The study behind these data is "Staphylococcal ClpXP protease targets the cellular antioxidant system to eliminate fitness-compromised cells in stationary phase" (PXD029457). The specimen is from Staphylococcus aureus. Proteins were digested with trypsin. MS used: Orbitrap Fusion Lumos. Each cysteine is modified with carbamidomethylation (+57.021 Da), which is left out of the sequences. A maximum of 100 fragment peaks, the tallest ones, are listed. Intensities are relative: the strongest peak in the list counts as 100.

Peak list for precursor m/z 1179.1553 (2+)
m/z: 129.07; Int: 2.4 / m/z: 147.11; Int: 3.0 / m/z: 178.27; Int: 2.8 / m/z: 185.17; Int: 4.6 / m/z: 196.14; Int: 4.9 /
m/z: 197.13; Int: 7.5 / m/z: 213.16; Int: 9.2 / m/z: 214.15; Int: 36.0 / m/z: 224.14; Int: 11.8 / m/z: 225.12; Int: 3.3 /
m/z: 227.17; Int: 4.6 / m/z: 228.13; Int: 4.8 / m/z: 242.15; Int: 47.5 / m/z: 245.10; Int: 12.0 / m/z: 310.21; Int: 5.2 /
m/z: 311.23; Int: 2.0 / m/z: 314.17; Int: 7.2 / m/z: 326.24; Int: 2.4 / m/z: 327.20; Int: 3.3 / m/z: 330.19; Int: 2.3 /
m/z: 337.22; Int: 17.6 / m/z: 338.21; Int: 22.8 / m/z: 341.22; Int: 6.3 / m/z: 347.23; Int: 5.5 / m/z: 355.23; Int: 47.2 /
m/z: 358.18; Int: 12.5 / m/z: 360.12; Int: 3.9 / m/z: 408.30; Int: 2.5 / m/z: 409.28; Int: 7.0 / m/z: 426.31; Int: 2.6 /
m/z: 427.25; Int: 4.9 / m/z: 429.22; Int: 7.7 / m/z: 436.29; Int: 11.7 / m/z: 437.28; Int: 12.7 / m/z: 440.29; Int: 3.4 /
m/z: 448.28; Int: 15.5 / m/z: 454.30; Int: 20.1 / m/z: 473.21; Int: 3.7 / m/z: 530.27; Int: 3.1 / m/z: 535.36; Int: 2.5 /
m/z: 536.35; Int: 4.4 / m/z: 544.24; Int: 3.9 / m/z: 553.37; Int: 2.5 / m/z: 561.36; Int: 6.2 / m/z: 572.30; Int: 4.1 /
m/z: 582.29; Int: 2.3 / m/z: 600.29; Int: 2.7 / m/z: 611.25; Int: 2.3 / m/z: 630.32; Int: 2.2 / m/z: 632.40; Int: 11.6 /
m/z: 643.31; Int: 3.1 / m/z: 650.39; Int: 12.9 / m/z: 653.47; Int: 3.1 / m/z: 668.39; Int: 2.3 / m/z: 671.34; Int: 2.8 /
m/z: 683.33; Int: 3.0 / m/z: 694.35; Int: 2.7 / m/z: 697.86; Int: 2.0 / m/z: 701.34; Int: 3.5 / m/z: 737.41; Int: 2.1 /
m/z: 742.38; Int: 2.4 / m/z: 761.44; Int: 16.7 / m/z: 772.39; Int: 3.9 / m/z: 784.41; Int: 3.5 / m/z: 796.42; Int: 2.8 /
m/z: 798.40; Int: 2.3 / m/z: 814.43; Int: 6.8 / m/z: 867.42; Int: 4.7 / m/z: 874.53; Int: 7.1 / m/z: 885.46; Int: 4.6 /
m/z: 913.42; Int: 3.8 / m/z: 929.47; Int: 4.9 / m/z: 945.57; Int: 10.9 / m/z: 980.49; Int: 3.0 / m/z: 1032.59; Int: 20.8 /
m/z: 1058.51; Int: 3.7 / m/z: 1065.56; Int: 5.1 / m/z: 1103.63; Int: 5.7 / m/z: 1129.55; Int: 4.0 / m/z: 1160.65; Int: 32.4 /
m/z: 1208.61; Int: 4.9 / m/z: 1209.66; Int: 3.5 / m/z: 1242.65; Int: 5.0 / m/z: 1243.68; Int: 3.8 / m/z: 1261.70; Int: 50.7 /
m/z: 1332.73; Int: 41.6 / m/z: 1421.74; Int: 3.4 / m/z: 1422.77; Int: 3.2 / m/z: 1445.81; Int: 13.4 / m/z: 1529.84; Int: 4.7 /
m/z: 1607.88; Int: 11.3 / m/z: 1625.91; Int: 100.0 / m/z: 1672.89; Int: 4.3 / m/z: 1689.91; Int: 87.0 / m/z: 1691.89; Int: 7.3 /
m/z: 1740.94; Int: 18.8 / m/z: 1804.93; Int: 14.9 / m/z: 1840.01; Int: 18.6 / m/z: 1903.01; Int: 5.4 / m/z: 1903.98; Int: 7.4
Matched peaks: 147.11 [y1 +K] | 347.23 [y3 +SL] | 448.28 [y4 +T] | 561.36 [y5 +I] | 632.40 [y6 +A] | 761.44 [y7 +E] | 874.53 [y8 +I] | 945.57 [y9 +A] | 1032.59 [y10 +S] | 1103.63 [y11 +A] | 1160.65 [y12 +G] | 1261.70 [y13 +T] | 1332.73 [y14 +A] | 1445.81 [y15 +L] | 1689.91 [y17 +PM[+15.9949]] | 1804.93 [y18 +D] | 242.15 [b2 +QI] | 355.23 [b3 +I] | 454.30 [b4 +V] | 553.37 [b5 +V] | 668.39 [b6 +D] | 1243.68 [y13-H2O] | 1625.91 [y17-CH4SO] | 1672.89 [y17-NH3] | 1740.94 [y18-CH4SO] | 1840.01 [y19-CH4SO] | 224.14 [b2-H2O] | 225.12 [b2-NH3] | 337.22 [b3-H2O] | 338.21 [b3-NH3] | 436.29 [b4-H2O] | 437.28 [b4-NH3] | 535.36 [b5-H2O] | 536.35 [b5-NH3] | 650.39 [b6-H2O] | 214.15 [a2] | 426.31 [a4] | 129.07 [internal GA] | 185.17 [internal IV-CO] | 213.16 [internal IV] | 227.17 [internal II] | 245.10 [internal PM[+15.9949]] | 314.17 [internal VVD] | 326.24 [internal IIV] | 358.18 [internal PM[+15.9949]L] | 360.12 [internal DPM[+15.9949]] | 427.25 [internal IVVD] | 429.22 [internal PM[+15.9949]LA] | 473.21 [internal DPM[+15.9949]L]
Peptide matches:
1) QIIVVDPM[+15.9949]LATGASAIEAITSLK 99%
Modifications: oxidation on M8
Elemental formula: C104H181N25O34S
Calculated monoisotopic mass: 2356.2923 Da
Bonds covered: 19 of 22
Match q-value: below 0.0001
Source protein: Uracil phosphoribosyltransferase (upp, P67395)
Protein positions: 126-148
Observed mass: 2356.296 Da